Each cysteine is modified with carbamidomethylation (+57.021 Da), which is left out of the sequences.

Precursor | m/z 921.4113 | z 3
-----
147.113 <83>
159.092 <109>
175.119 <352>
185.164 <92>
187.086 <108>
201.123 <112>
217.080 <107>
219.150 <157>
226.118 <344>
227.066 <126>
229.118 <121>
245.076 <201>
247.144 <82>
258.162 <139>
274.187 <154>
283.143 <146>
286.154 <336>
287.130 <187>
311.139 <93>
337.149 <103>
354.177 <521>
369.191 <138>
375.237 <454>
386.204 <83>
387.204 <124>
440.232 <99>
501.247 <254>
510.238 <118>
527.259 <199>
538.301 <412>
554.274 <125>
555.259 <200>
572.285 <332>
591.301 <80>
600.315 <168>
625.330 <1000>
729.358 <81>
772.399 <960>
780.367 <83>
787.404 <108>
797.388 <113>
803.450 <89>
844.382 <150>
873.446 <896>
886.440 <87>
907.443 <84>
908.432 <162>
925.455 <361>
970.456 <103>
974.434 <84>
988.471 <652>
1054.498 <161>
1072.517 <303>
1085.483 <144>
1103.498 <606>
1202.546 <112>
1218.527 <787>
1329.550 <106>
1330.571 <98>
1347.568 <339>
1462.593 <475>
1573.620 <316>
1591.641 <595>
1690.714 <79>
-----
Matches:
1. VWTANPQQFVEDEDDDTFSYTVR (99%)
Mods: none; Elemental formula: C122H172N30O44; Theoretical neutral mass: 2761.2144 Da; Intensity explained: 87%; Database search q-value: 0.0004; From protein: Importin-9 isoform X1 (Ipo9, A0A9J7G467); Residues whose order the peaks leave open: V1-W2, A4-N5, P6-Q7
Ion assignments: 625.330: y5 | 772.399: y6 | 873.446: y7 | 1218.527: y10 | 988.471: y8 | 1103.498: y9 | 1591.641: y13 | 354.177: PQQ internal | 1462.593: y12 | 375.237: y3 | 538.301: y4 | 925.455: b8 | 175.119: y1 | 226.118: PQ internal | 1347.568: y11 | 286.154: b2 | 572.285: b5 | 1573.620: y13-H2O | 1072.517: b9 | 501.247: PQQF internal | 245.076: ED internal | 555.259: b5-NH3 | 600.315: PQQFV internal | 908.432: b8-NH3 | 1054.498: b9-H2O | 219.150: FV-CO internal | 274.187: y2 | 1085.483: y9-H2O | 258.162: a2 | 369.191: b3-H2O | 227.066: ED-H2O internal | 554.274: b5-H2O | 387.204: b3 | 229.118: VE internal | 797.388: b7 | 201.123: TV internal | 159.092: imm. W | 217.080: DT internal | 1329.550: y11-H2O | 970.456: y8-H2O | 440.232: b4-H2O | 907.443: b8-H2O | 780.367: b7-NH3 | 247.144: FV internal | 729.358: PQQFVE internal | 1690.714: y14

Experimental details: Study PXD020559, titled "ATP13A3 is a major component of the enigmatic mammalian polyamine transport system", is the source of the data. Origin (species): Cricetulus griseus. Sample conditions: strain: CHO cells; material: cells; extract: membrane fraction. Proteins were digested with trypsin. The spectra were recorded on Q Exactive HF. Fragment m/z values are singly charged equivalents where a charge could be assigned, and as recorded otherwise.